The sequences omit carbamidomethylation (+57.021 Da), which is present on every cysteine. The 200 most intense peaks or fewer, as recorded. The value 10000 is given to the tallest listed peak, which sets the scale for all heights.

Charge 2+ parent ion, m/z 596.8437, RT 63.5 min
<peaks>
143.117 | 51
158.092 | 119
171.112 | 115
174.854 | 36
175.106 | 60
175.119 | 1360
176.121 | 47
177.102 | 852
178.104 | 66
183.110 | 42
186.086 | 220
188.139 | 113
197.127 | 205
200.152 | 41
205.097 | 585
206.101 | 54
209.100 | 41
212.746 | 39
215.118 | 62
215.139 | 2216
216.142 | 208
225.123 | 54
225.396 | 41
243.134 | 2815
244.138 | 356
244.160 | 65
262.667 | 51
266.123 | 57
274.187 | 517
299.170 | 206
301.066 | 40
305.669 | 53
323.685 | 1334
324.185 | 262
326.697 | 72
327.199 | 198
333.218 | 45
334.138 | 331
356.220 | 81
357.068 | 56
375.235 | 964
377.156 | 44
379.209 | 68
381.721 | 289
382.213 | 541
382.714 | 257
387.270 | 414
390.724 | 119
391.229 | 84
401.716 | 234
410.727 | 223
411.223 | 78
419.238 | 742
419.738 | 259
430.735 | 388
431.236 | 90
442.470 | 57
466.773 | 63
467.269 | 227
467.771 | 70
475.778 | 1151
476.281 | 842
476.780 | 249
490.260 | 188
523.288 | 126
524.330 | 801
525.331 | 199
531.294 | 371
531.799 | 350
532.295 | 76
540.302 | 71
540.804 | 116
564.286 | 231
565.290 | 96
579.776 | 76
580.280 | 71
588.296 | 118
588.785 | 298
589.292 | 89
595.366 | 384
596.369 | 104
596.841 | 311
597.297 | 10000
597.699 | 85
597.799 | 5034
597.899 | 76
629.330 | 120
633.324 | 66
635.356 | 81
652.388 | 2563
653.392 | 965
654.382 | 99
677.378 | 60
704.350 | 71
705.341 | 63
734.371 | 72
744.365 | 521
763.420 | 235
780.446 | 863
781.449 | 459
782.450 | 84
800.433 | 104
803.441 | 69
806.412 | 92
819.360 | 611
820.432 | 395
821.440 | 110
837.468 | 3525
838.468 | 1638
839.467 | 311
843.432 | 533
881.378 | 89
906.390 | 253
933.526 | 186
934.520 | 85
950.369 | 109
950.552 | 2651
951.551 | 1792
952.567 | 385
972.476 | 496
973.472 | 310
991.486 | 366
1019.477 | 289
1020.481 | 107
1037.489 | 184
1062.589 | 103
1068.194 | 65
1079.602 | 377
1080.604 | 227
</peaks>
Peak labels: 175.119 y1 +R, 274.187 y2 +V, 387.270 y3 +I, 524.330 y4 +H, 652.388 y6 +GA, 326.697 y6++, 780.446 y7 +Q, 390.724 y7++, 837.468 y8 +G, 419.238 y8++, 950.552 y9 +L, 475.778 y9++, 1079.602 y10 +E, 540.302 y10++, 243.134 b2 +LE, 356.220 b3 +L, 806.412 b8, 158.092 y1-NH3, 635.356 y6-NH3, 763.420 y7-NH3, 382.213 y7-NH3++, 410.727 y8-NH3++, 933.526 y9-NH3, 467.269 y9-NH3++, 531.294 y10-H2O++, 225.123 b2-H2O, 523.288 b5-H2O, 215.139 a2, 596.841 parent++, 143.117 int LG-CO, 171.112 int LG, 186.086 int GQ, 266.123 int GAH, 299.170 int LGQ, 379.209 int GAHI, 176.121 y1 iso1, 216.142 a2 iso1, 244.138 b2 iso1, 382.714 y7-NH3++ iso1, 391.229 y7++ iso1, 419.738 y8++ iso1, 467.771 y9-NH3++ iso1, 476.281 y9++ iso1, 476.780 y9++ iso2, 525.331 y4 iso1, 531.799 y10-H2O++ iso1, 532.295 y10-H2O++ iso2, 653.392 y6 iso1, 781.449 y7 iso1, 782.450 y7 iso2, 838.468 y8 iso1, 839.467 y8 iso2, 951.551 y9 iso1, 1080.604 y10 iso1
Best candidate: LELGQGAHIVR, 99%
Modifications: none | Elemental formula: C52H89N17O15 | Organism: Bdellovibrio bacteriovorus | Order taken from the database: G6-A7
Likely also present: GFEVDRDSLR, charge 2, m/z 597.30; its peaks: 205.097 b2, 334.138 b3, 375.235 y3, 490.260 y4, 819.360 b7, 906.390 b8, 1019.477 b9

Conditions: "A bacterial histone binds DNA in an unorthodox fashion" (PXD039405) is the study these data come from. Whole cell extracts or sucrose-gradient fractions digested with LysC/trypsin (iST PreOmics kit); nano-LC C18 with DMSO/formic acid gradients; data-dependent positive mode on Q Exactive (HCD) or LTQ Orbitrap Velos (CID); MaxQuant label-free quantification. Recorded for this sample: organism: Bdellovibrio bacteriovorus; material: cells; extract: whole cell extract; method: Q Exactive, HCD, 120 min gradient. Digestion was done with trypsin. Peptides were fragmented with HCD.